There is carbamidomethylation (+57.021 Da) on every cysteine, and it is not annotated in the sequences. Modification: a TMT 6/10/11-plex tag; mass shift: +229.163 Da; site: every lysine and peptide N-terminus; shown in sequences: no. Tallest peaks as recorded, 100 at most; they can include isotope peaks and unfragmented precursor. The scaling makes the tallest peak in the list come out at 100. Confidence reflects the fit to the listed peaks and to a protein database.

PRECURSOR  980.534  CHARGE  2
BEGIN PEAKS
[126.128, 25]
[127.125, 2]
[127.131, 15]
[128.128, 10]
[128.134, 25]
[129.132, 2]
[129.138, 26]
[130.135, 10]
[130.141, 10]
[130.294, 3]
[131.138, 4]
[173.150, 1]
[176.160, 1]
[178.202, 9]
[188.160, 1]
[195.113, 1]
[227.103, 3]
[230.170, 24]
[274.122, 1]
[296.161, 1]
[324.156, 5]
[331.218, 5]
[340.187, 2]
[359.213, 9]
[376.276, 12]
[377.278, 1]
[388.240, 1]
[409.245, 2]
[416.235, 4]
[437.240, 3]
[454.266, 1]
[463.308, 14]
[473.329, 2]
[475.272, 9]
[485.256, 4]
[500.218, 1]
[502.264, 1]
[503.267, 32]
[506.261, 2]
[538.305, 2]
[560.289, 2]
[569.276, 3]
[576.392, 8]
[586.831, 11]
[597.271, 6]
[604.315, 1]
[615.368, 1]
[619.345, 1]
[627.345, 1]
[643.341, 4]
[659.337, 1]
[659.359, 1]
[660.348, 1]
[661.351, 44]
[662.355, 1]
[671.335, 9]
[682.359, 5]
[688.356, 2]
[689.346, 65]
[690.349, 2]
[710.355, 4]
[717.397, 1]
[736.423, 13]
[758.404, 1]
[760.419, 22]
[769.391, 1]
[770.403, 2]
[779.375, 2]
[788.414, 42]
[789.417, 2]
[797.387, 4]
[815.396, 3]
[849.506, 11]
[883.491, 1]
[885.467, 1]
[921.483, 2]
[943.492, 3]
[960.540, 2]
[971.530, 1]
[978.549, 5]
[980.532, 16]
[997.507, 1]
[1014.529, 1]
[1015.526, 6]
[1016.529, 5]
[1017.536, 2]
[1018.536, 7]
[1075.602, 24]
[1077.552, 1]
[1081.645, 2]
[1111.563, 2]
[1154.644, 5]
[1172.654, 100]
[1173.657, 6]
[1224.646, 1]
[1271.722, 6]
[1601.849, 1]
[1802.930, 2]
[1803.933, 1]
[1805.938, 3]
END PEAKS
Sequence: EGSWVPPELCLSK - 99%
PTMs: only the fixed ones | Calculated monoisotopic mass: 1959.0541 Da | Bonds covered: 12 of 12 | Protein match: Ras GTPase-activating-like protein IQGAP2 (Iqgap2, Q3UQ44) | Location: 619-631 | Observed mass: 1959.053 Da | Residues whose order the peaks leave open: none
Peak assignments:
mz,ion
376.28,y1+
463.31,y2+
576.39,y3+
736.42,y4+
849.51,y5+
978.55,y6+
1075.60,y7+
538.31,y7++
1172.65,y8+
586.83,y8++
1271.72,y9+
1601.85,y12+
359.21,b1+
416.24,b2+
503.27,b3+
689.35,b4+
788.41,b5+
885.47,b6+
1111.56,b8+
1224.65,b9+
960.54,y6-H2O+
1154.64,y8-H2O+
485.26,b3-H2O+
671.34,b4-H2O+
770.40,b5-H2O+
331.22,a1+
388.24,a2+
475.27,a3+
661.35,a4+
760.42,a5+
971.53,precursor-H2O++
980.53,precursor++
195.11,int. PP
227.10,int. PE
274.12,int. LC
324.16,int. PPE
340.19,int. PEL
437.24,int. PPEL
500.22,int. PELC
597.27,int. PPELC
710.36,int. PPELCL
230.17,intact tag
126.13,reporter ion
127.13,reporter ion
127.13,reporter ion
128.13,reporter ion
128.13,reporter ion
129.13,reporter ion
129.14,reporter ion
130.14,reporter ion
130.14,reporter ion
131.14,reporter ion
377.28,y1+ isotope
662.36,a4+ isotope
690.35,b4+ isotope
789.42,b5+ isotope
1173.66,y8+ isotope

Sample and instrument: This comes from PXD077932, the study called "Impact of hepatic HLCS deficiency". The sample is from Mus musculus. The proteins underwent trypsin digestion. Spectra were acquired by HCD fragmentation; the instrument was Orbitrap Fusion Lumos.